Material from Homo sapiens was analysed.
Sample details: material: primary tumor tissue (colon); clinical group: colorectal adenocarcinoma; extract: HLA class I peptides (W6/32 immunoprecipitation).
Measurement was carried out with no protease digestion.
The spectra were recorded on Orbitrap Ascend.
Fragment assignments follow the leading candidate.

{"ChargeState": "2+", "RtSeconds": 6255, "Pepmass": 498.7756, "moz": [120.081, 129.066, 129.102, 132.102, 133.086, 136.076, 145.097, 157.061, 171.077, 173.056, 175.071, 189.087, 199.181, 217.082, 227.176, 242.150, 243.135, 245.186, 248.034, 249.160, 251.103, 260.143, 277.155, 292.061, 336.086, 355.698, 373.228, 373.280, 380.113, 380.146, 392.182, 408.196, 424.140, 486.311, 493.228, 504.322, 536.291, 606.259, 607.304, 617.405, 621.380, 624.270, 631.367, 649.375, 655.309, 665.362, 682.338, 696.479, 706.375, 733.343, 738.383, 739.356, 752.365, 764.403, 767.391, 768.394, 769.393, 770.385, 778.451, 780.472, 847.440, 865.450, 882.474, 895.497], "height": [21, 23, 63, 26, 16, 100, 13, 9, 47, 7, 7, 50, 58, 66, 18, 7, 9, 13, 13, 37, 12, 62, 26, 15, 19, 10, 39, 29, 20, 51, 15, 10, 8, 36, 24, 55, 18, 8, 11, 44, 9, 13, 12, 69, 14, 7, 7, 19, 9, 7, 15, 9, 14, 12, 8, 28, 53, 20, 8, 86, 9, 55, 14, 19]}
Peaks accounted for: [(132.102, "y1"), (245.186, "y2"), (373.280, "y3"), (504.322, "y4"), (617.405, "y5"), (780.472, "y6"), (895.497, "y7"), (217.082, "b2"), (380.146, "b3"), (493.228, "b4"), (624.270, "b5"), (752.365, "b6"), (865.450, "b7"), (227.176, "y2-H2O"), (486.311, "y4-H2O"), (606.259, "b5-H2O"), (847.440, "b7-H2O"), (189.087, "a2"), (249.160, "internal-YL-CO"), (260.143, "internal-MK"), (277.155, "internal-YL"), (373.228, "internal-LMK"), (392.182, "internal-DYL"), (408.196, "internal-YLM"), (536.291, "internal-YLMK"), (136.076, "immonium Y")]
Match: TDYLMKIL
P(correct): 0.99
Close rivals: none in contention
PTMs: none
Chemical formula: C46H77N9O13S
Calculated monoisotopic mass: 995.5362 Da
Precursor mass error: +0.5 ppm
Share of listed intensity explained: 57%
Backbone bonds with an ion: 7 of 7
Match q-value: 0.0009
Residues whose order the peaks leave open: none